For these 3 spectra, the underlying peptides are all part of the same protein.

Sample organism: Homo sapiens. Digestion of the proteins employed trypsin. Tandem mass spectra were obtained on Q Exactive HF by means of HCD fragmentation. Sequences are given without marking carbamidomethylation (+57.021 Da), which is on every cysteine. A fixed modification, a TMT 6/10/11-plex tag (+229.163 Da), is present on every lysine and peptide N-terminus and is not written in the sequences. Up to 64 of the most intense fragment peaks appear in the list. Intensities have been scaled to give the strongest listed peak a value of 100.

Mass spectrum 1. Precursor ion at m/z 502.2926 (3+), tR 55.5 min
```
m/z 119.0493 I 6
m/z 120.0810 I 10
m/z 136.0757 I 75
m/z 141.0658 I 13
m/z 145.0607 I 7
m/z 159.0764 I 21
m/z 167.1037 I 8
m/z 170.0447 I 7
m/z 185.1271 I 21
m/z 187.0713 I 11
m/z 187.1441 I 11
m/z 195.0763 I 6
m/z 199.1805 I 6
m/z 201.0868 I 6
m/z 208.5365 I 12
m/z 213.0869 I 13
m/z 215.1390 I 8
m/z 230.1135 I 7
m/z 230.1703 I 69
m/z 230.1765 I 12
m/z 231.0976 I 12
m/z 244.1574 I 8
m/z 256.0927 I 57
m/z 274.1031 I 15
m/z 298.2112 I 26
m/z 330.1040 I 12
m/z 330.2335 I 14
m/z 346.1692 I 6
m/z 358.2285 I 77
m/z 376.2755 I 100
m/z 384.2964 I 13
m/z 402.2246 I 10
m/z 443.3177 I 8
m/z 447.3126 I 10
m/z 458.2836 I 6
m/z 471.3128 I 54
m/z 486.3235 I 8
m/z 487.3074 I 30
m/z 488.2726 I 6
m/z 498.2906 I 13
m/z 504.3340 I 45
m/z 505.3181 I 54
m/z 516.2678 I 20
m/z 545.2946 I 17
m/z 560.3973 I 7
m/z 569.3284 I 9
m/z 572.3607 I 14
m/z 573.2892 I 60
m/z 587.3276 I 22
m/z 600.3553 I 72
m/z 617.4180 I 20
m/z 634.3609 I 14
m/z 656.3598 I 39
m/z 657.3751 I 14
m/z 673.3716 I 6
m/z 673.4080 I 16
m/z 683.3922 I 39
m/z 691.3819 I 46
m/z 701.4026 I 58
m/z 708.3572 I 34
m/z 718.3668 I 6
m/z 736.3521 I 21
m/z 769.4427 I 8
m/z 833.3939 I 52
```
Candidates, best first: {"QLETLGQ(deam)EK": 0.99}
Peaks accounted for:
```
m/z 119.0493 I 6 (?)
m/z 120.0810 I 10 (?)
m/z 136.0757 I 75 (?)
m/z 141.0658 I 13 (?)
m/z 145.0607 I 7 (?)
m/z 159.0764 I 21 (?)
m/z 167.1037 I 8 (?)
m/z 170.0447 I 7 (?)
m/z 185.1271 I 21 (?)
m/z 187.0713 I 11 (?)
m/z 187.1441 I 11 (?)
m/z 195.0763 I 6 (?)
m/z 199.1805 I 6 (?)
m/z 201.0868 I 6 (?)
m/z 208.5365 I 12 (?)
m/z 213.0869 I 13 (?)
m/z 215.1390 I 8 (?)
m/z 230.1135 I 7 (?)
m/z 230.1703 I 69 (cleaved tag)
m/z 230.1765 I 12 (?)
m/z 231.0976 I 12 (?)
m/z 244.1574 I 8 (y2-H2O 2+)
m/z 256.0927 I 57 (?)
m/z 274.1031 I 15 (?)
m/z 298.2112 I 26 (?)
m/z 330.1040 I 12 (?)
m/z 330.2335 I 14 (a1)
m/z 346.1692 I 6 (?)
m/z 358.2285 I 77 (b1)
m/z 376.2755 I 100 (y1)
m/z 384.2964 I 13 (?)
m/z 402.2246 I 10 (?)
m/z 443.3177 I 8 (a2)
m/z 447.3126 I 10 (?)
m/z 458.2836 I 6 (?)
m/z 471.3128 I 54 (b2)
m/z 486.3235 I 8 (?)
m/z 487.3074 I 30 (y2-H2O)
m/z 488.2726 I 6 (?)
m/z 498.2906 I 13 (?)
m/z 504.3340 I 45 (?)
m/z 505.3181 I 54 (y2)
m/z 516.2678 I 20 (?)
m/z 545.2946 I 17 (?)
m/z 560.3973 I 7 (?)
m/z 569.3284 I 9 (?)
m/z 572.3607 I 14 (a3)
m/z 573.2892 I 60 (?)
m/z 587.3276 I 22 (?)
m/z 600.3553 I 72 (b3)
m/z 617.4180 I 20 (?)
m/z 634.3609 I 14 (y3)
m/z 656.3598 I 39 (?)
m/z 657.3751 I 14 (?)
m/z 673.3716 I 6 (y4-H2O)
m/z 673.4080 I 16 (a4)
m/z 683.3922 I 39 (b4-H2O)
m/z 691.3819 I 46 (y4)
m/z 701.4026 I 58 (b4)
m/z 708.3572 I 34 (?)
m/z 718.3668 I 6 (?)
m/z 736.3521 I 21 (?)
m/z 769.4427 I 8 (?)
m/z 833.3939 I 52 (?)
```

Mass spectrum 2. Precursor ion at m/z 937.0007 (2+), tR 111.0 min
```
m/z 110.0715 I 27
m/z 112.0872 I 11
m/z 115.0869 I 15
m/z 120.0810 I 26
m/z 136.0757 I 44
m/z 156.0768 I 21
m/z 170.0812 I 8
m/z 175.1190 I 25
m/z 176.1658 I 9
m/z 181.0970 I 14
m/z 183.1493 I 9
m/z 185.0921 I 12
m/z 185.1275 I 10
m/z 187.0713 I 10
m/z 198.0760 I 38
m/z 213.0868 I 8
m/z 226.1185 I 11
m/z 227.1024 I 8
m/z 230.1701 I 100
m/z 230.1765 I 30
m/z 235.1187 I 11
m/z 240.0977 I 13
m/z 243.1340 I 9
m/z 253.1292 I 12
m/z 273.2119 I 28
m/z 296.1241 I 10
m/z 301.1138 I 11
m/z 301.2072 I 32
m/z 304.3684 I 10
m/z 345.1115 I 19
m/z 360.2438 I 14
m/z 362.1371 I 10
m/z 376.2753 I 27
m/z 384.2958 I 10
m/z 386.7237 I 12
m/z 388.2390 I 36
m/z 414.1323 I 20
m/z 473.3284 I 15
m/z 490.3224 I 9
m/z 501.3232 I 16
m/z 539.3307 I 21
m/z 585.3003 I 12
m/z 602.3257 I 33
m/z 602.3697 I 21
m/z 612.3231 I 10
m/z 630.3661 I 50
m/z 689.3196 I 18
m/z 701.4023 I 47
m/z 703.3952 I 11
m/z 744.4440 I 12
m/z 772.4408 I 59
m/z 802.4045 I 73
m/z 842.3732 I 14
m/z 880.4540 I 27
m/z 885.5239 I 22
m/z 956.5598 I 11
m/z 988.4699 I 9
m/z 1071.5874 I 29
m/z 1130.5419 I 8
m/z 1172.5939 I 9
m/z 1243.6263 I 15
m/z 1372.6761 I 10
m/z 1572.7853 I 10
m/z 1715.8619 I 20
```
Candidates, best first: {"ASLEAAIADAEQRGEL": 0.99}
Peaks accounted for:
```
m/z 110.0715 I 27 (?)
m/z 112.0872 I 11 (immonium R-NH3)
m/z 115.0869 I 15 (?)
m/z 120.0810 I 26 (?)
m/z 136.0757 I 44 (?)
m/z 156.0768 I 21 (?)
m/z 170.0812 I 8 (?)
m/z 175.1190 I 25 (?)
m/z 176.1658 I 9 (?)
m/z 181.0970 I 14 (?)
m/z 183.1493 I 9 (?)
m/z 185.0921 I 12 (?)
m/z 185.1275 I 10 (internal-AI)
m/z 187.0713 I 10 (internal-AD)
m/z 198.0760 I 38 (?)
m/z 213.0868 I 8 (?)
m/z 226.1185 I 11 (?)
m/z 227.1024 I 8 (?)
m/z 230.1701 I 100 (cleaved tag)
m/z 230.1765 I 30 (?)
m/z 235.1187 I 11 (?)
m/z 240.0977 I 13 (?)
m/z 243.1340 I 9 (y2-H2O)
m/z 253.1292 I 12 (?)
m/z 273.2119 I 28 (a1)
m/z 296.1241 I 10 (?)
m/z 301.1138 I 11 (?)
m/z 301.2072 I 32 (b1)
m/z 304.3684 I 10 (?)
m/z 345.1115 I 19 (?)
m/z 360.2438 I 14 (a2)
m/z 362.1371 I 10 (?)
m/z 376.2753 I 27 (?)
m/z 384.2958 I 10 (?)
m/z 386.7237 I 12 (?)
m/z 388.2390 I 36 (b2)
m/z 414.1323 I 20 (?)
m/z 473.3284 I 15 (a3)
m/z 490.3224 I 9 (?)
m/z 501.3232 I 16 (b3)
m/z 539.3307 I 21 (?)
m/z 585.3003 I 12 (y5-NH3)
m/z 602.3257 I 33 (y5)
m/z 602.3697 I 21 (a4)
m/z 612.3231 I 10 (?)
m/z 630.3661 I 50 (b4)
m/z 689.3196 I 18 (?)
m/z 701.4023 I 47 (b5)
m/z 703.3952 I 11 (?)
m/z 744.4440 I 12 (a6)
m/z 772.4408 I 59 (b6)
m/z 802.4045 I 73 (y7)
m/z 842.3732 I 14 (?)
m/z 880.4540 I 27 (?)
m/z 885.5239 I 22 (b7)
m/z 956.5598 I 11 (b8)
m/z 988.4699 I 9 (y9)
m/z 1071.5874 I 29 (b9)
m/z 1130.5419 I 8 (?)
m/z 1172.5939 I 9 (y11)
m/z 1243.6263 I 15 (y12)
m/z 1372.6761 I 10 (y13)
m/z 1572.7853 I 10 (y15)
m/z 1715.8619 I 20 (?)
```

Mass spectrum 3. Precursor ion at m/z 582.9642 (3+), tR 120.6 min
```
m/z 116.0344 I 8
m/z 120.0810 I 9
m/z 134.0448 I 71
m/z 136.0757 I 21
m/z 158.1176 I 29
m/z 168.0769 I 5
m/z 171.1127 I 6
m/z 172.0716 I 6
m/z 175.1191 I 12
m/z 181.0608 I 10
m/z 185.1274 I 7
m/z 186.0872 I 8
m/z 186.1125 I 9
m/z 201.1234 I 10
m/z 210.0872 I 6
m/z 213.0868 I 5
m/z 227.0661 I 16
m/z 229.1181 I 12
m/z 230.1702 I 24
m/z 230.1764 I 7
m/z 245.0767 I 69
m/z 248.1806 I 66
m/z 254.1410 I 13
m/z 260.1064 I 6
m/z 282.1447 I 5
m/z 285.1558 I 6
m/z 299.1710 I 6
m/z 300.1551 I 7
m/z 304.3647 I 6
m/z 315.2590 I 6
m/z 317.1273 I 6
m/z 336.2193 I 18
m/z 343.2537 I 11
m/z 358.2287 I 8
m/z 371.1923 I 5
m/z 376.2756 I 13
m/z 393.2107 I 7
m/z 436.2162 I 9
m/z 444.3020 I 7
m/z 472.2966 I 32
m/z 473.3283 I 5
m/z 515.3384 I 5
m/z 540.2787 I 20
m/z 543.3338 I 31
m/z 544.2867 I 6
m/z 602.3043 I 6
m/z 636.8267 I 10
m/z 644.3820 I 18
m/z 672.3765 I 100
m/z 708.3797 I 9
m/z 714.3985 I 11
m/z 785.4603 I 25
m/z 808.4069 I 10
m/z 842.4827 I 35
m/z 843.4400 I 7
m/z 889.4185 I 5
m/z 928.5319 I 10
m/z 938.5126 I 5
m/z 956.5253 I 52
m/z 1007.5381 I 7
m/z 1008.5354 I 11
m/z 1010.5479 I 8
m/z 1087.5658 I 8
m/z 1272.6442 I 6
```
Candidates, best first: {"LEAELGNMQGLVED": 0.99}
Peaks accounted for:
```
m/z 116.0344 I 8 (y1-H2O)
m/z 120.0810 I 9 (?)
m/z 134.0448 I 71 (y1)
m/z 136.0757 I 21 (?)
m/z 158.1176 I 29 (?)
m/z 168.0769 I 5 (?)
m/z 171.1127 I 6 (internal-LG)
m/z 172.0716 I 6 (internal-GN)
m/z 175.1191 I 12 (?)
m/z 181.0608 I 10 (?)
m/z 185.1274 I 7 (?)
m/z 186.0872 I 8 (internal-QG)
m/z 186.1125 I 9 (?)
m/z 201.1234 I 10 (internal-VE-CO)
m/z 210.0872 I 6 (?)
m/z 213.0868 I 5 (?)
m/z 227.0661 I 16 (?)
m/z 229.1181 I 12 (internal-VE)
m/z 230.1702 I 24 (cleaved tag)
m/z 230.1764 I 7 (?)
m/z 245.0767 I 69 (y2-H2O)
m/z 248.1806 I 66 (?)
m/z 254.1410 I 13 (?)
m/z 260.1064 I 6 (internal-MQ)
m/z 282.1447 I 5 (internal-ELG-H2O)
m/z 285.1558 I 6 (internal-LGN)
m/z 299.1710 I 6 (internal-QGL)
m/z 300.1551 I 7 (internal-ELG)
m/z 304.3647 I 6 (?)
m/z 315.2590 I 6 (a1)
m/z 317.1273 I 6 (internal-MQG)
m/z 336.2193 I 18 (?)
m/z 343.2537 I 11 (b1)
m/z 358.2287 I 8 (?)
m/z 371.1923 I 5 (internal-AELG)
m/z 376.2756 I 13 (?)
m/z 393.2107 I 7 (?)
m/z 436.2162 I 9 (?)
m/z 444.3020 I 7 (a2)
m/z 472.2966 I 32 (b2)
m/z 473.3283 I 5 (?)
m/z 515.3384 I 5 (a3)
m/z 540.2787 I 20 (?)
m/z 543.3338 I 31 (b3)
m/z 544.2867 I 6 (?)
m/z 602.3043 I 6 (?)
m/z 636.8267 I 10 (?)
m/z 644.3820 I 18 (a4)
m/z 672.3765 I 100 (b4)
m/z 708.3797 I 9 (?)
m/z 714.3985 I 11 (?)
m/z 785.4603 I 25 (b5)
m/z 808.4069 I 10 (?)
m/z 842.4827 I 35 (b6)
m/z 843.4400 I 7 (?)
m/z 889.4185 I 5 (?)
m/z 928.5319 I 10 (a7)
m/z 938.5126 I 5 (b7-H2O)
m/z 956.5253 I 52 (b7)
m/z 1007.5381 I 7 (?)
m/z 1008.5354 I 11 (?)
m/z 1010.5479 I 8 (?)
m/z 1087.5658 I 8 (b8)
m/z 1272.6442 I 6 (b10)
```

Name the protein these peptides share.
Keratin, type II cytoskeletal 8 (KRT8, P05787).

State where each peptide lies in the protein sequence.
QLETLGQEK (150-158), LEAELGNMQGLVED (161-174), ASLEAAIADAEQRGEL (329-344).

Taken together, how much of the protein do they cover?
39 of 483 amino acid residues (8%).